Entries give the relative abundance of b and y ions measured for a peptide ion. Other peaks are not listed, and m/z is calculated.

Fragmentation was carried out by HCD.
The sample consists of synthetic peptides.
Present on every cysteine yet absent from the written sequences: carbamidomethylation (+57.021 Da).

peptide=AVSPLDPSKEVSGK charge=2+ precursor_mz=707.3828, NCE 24
Masse 147.113 Int. 3 "y1+"
Masse 171.113 Int. 12 "b2+"
Masse 204.134 Int. 4 "y2+"
Masse 258.145 Int. 10 "b3+"
Masse 291.166 Int. 9 "y3+"
Masse 355.198 Int. 1 "b4+"
Masse 390.235 Int. 4 "y4+"
Masse 416.232 Int. 1 "y8++"
Masse 468.282 Int. 2 "b5+"
Masse 473.746 Int. 2 "y9++"
Masse 519.277 Int. 2 "y5+"
Masse 530.288 Int. 1 "y10++"
Masse 578.814 Int. 92 "y11++"
Masse 583.309 Int. 9 "b6+"
Masse 622.330 Int. 100 "y12++"
Masse 647.372 Int. 1 "y6+"
Masse 671.864 Int. 3 "y13++"
Masse 734.404 Int. 1 "y7+"
Masse 831.457 Int. 34 "y8+"
Masse 946.484 Int. 10 "y9+"
Masse 1024.531 Int. 3 "b10+"
Masse 1059.568 Int. 4 "y10+"
Masse 1123.599 Int. 4 "b11+"
Masse 1156.621 Int. 15 "y11+"
Masse 1210.631 Int. 2 "b12+"
Masse 1243.653 Int. 8 "y12+"
Masse 1267.653 Int. 1 "b13+"

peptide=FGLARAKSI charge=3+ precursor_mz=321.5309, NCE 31
Masse 132.102 Int. 47 "y1+"
Masse 205.097 Int. 9 "b2+"
Masse 219.134 Int. 44 "y2+"
Masse 318.181 Int. 2 "b3+"
Masse 323.206 Int. 13 "y6++"
Masse 347.229 Int. 3 "y3+"
Masse 379.748 Int. 6 "y7++"
Masse 408.259 Int. 17 "y8++"
Masse 418.266 Int. 3 "y4+"
Masse 574.367 Int. 10 "y5+"
Masse 645.404 Int. 100 "y6+"
Masse 758.488 Int. 2 "y7+"

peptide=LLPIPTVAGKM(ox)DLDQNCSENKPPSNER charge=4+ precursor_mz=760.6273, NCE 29
Masse 175.119 Int. 11 "y1+"
Masse 227.175 Int. 2 "b2+"
Masse 304.162 Int. 2 "y2+"
Masse 324.228 Int. 16 "b3+"
Masse 350.175 Int. 18 "y6++"
Masse 414.222 Int. 3 "y7++"
Masse 418.204 Int. 1 "y3+"
Masse 471.244 Int. 6 "y8++"
Masse 505.237 Int. 2 "y4+"
Masse 535.765 Int. 2 "y9++"
Masse 579.281 Int. 5 "y10++"
Masse 602.289 Int. 13 "y5+"
Masse 659.296 Int. 6 "y11++"
Masse 699.342 Int. 100 "y6+"
Masse 716.318 Int. 7 "y12++"
Masse 769.343 Int. 24 "y20+++"
Masse 780.347 Int. 17 "y13++"
Masse 802.366 Int. 7 "y21+++"
Masse 827.437 Int. 6 "y7+"
Masse 836.048 Int. 23 "y22+++"
Masse 837.860 Int. 10 "y14++"
Masse 894.402 Int. 12 "y15++"
Masse 906.094 Int. 13 "y24+++"
Masse 941.480 Int. 7 "y8+"
Masse 951.916 Int. 5 "y16++"
Masse 1025.434 Int. 6 "y17++"
Masse 1070.522 Int. 3 "y9+"
Masse 1089.481 Int. 4 "y18++"
Masse 1117.992 Int. 11 "y19++"
Masse 1153.510 Int. 13 "y20++"
Masse 1157.555 Int. 3 "y10+"
Masse 1203.045 Int. 3 "y21++"
Masse 1253.568 Int. 3 "y22++"